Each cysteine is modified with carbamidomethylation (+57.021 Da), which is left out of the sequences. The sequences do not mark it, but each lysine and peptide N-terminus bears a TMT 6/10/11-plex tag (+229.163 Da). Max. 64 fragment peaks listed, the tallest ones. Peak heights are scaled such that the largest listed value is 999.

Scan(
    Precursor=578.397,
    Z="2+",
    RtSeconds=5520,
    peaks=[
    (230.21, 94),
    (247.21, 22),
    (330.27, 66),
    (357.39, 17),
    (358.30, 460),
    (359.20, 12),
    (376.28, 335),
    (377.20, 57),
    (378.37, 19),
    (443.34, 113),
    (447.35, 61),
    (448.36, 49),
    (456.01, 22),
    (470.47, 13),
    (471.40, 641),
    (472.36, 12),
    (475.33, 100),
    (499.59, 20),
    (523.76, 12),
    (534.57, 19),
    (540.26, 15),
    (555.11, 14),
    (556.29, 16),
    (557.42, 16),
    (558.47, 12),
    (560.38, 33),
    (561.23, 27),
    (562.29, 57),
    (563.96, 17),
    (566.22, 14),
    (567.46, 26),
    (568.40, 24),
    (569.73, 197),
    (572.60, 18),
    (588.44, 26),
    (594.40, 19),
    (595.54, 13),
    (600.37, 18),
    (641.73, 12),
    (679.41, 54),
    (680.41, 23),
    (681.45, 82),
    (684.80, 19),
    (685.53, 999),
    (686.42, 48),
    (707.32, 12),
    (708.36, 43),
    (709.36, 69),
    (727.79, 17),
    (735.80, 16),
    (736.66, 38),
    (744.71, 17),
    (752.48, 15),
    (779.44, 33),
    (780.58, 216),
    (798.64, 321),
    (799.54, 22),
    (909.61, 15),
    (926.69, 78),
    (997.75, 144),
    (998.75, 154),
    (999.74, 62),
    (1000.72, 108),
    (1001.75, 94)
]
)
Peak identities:
685.53: y(4)+
471.40: b(3)+
358.30: b(2)+
376.28: y(1)+
798.64: y(5)+
780.58: b(6)+
569.73: parent-H2O++
443.34: a(3)+
330.27: a(2)+
377.20: y(1)+ M+1
686.42: y(4)+ M+1
588.44: y(3)+
568.40: b(4)+
799.54: y(5)+ M+1
359.20: b(2)+ M+1
ID: AGLPVIK - medium, 70%; another sequence or form - very low, 30%
Precursor neutral mass: 1154.779 Da

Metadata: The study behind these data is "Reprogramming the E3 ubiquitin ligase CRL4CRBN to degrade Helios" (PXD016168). The biological material was derived from Homo sapiens. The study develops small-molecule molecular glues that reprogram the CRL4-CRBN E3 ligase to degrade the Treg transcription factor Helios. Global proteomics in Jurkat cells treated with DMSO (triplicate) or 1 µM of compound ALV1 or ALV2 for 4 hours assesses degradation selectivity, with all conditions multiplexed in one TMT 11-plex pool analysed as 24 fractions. Experimental condition: run type: fraction series; strain: Jurkat; material: cells; health: T-cell acute lymphoblastic leukemia cell line; time: 4 hours; tmt channels: vehicle (DMSO) x3, ALV1 1 µM, ALV2 1 µM; fraction: 17. Digested with trypsin. Instrument: Orbitrap Fusion Lumos; fragmentation: CID. Expect fragment mass errors of up to 0.5 m/z.